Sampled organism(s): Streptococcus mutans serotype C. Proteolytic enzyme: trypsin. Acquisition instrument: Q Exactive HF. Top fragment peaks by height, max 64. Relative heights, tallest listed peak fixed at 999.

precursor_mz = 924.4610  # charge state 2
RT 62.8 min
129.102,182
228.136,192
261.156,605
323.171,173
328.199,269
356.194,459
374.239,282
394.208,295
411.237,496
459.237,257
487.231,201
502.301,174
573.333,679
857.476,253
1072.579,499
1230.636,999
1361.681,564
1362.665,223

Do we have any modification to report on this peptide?
No, none to report.

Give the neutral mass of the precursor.
Neutral mass: 1846.907 Da; formula: (m/z − 1.00728) × 2.

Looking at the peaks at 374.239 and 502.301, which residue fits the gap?
The spacing of 128.062 matches glutamine (Q), whose residue mass is 128.059.

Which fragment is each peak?
261.16  y2 +NK
374.24  y3 +I
502.30  y4 +Q
573.33  y5 +A
857.48  y8 +ANV
1072.58  y10 +SQ
1230.64  y12 +GT
1361.68  y13 +M
228.14  b3 +GGL
356.19  b5 +GA
487.23  b6 +M
129.10  y1-H2O
328.20  a5
459.24  a6

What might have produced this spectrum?
GGLGAMMGTSQANVAQINK
P(correct): 99%
Also possible: -

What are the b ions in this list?
b3, b5 and b6.

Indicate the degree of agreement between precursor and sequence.
Theory gives m/z 924.4588; the error is then +2.4 ppm.